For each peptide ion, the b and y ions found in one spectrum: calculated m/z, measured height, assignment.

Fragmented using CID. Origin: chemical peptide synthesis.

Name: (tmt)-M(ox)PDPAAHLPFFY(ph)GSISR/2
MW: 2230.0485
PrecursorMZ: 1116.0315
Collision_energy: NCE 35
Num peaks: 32
377.206 6 b1
474.258 1 b2
519.289 2 y5
588.308 4 b9(2+)
589.285 51 b3
661.842 1 b10(2+)
702.329 1 y11(2+)
735.376 2 b11(2+)
757.375 3 b5
762.318 2 y6
773.366 1 y13(2+)
821.893 4 y14(2+)
828.412 4 b6
879.406 3 y15(2+)
909.387 5 y7
927.932 12 y16(2+)
965.471 10 b7
1028.976 2 b16(2+)
1056.455 5 y8
1078.555 19 b8
1153.508 36 y9
1175.608 1 b9
1266.592 7 y10
1322.677 3 b10
1403.651 6 y11
1469.745 1 b11
1474.688 5 y12
1545.725 17 y13
1642.778 100 y14
1757.805 3 y15
1854.857 9 y16
1856.828 2 b14

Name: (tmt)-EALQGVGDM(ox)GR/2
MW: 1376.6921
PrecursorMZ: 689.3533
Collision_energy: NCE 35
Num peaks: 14
359.213 6 b1
379.176 56 y3
430.250 6 b2
543.334 9 b3
551.224 3 y5
671.393 16 b4
707.314 3 y7
728.414 3 b5
827.482 12 b6
835.373 3 y8
884.504 6 b7
948.457 3 y9
999.531 100 b8
1019.494 6 y10

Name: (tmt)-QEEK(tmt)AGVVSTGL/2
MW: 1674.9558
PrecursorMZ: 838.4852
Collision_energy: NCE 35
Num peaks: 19
358.229 5 b1
487.271 14 b2
551.319 29 b6(2+)
600.853 81 b7(2+)
616.314 10 b3
650.387 100 b8(2+)
693.903 51 b9(2+)
703.398 1 y8
744.427 27 b10(2+)
772.938 36 b11(2+)
973.572 5 b4
1044.609 7 b5
1060.656 9 y9
1101.630 3 b6
1189.699 7 y10
1200.699 9 b7
1299.767 6 b8
1318.742 4 y11
1386.799 1 b9

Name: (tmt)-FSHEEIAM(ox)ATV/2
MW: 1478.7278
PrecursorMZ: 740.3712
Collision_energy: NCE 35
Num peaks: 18
219.134 1 y2
290.171 2 y3
430.211 4 b5(2+)
437.206 3 y4
486.753 7 b6(2+)
508.244 5 y5
522.272 22 b7(2+)
595.789 93 b8(2+)
601.330 3 b3
621.328 2 y6
631.308 100 b9(2+)
681.832 66 b10(2+)
730.372 8 b4
859.415 8 b5
879.413 1 y8
972.499 23 b6
1043.536 16 b7
1190.571 2 b8

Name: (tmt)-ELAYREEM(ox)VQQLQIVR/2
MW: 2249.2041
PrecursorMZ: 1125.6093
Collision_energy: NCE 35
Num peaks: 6
932.477 17 b13(2+)
946.507 100 y15(2+)
989.019 17 b14(2+)
991.541 50 b6
1038.553 33 b15(2+)
1259.678 17 y10

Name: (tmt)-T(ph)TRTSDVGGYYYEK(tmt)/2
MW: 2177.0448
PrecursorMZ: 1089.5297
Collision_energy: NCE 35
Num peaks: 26
376.276 29 y1
411.184 1 b1
505.318 8 y2
512.232 4 b2
564.268 4 b8(2+)
604.313 11 y8(2+)
668.382 14 y3
674.311 5 b10(2+)
755.867 1 y11(2+)
769.381 1 b4
831.445 25 y4
884.441 61 y13(2+)
901.895 35 b13(2+)
971.440 36 b6
994.508 21 y5
1051.530 7 y6
1070.508 20 b7
1108.551 15 y7
1184.551 1 b9
1207.620 100 y8
1322.647 8 y9
1409.679 4 y10
1510.678 12 b11
1666.827 2 y12
1767.875 25 y13
1802.784 5 b13